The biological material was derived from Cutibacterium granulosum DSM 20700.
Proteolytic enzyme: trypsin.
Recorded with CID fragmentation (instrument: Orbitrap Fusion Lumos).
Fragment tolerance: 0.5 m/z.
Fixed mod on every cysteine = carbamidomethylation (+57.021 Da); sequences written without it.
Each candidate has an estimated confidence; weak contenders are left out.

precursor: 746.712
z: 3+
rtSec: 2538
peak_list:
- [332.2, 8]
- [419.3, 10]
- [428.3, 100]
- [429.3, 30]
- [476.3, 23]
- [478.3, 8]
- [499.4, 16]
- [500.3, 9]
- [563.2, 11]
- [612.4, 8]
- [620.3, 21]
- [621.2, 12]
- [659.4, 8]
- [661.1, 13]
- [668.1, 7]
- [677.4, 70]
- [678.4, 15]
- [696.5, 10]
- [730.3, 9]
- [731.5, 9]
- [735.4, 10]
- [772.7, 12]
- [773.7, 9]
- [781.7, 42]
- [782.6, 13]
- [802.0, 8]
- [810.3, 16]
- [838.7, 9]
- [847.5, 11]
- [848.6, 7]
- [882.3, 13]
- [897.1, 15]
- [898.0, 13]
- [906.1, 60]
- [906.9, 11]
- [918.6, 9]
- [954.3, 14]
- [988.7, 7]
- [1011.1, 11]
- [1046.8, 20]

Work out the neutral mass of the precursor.
By the relation M = (m/z − 1.00728) × 3, M is 2237.114 Da.

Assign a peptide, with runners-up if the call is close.
KQYPNDTFVNLAVAGGSGSNAK
Probability correct: 0.99

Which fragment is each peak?
332.2 y3; 419.3 y4; 476.3 y5; 499.4 b4-H2O; 563.2 y6; 620.3 y7; 659.4 y8-H2O; 661.1 b11^2+; 677.4 y8; 678.4 y8 isotope; 696.5 y15^2+ or b12^2+; 781.7 b14^2+; 810.3 b15^2+; 838.7 b16^2+; 847.5 y10 or b7; 918.6 y11; 954.3 b19^2+; 1011.1 b20^2+; 1046.8 b21^2+ or y21-H2O^2+

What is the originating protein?
Probable sugar-binding periplasmic protein (H641_05700, U1EXT0), residues 73 to 94.

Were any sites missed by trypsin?
Yes, 1: after K1.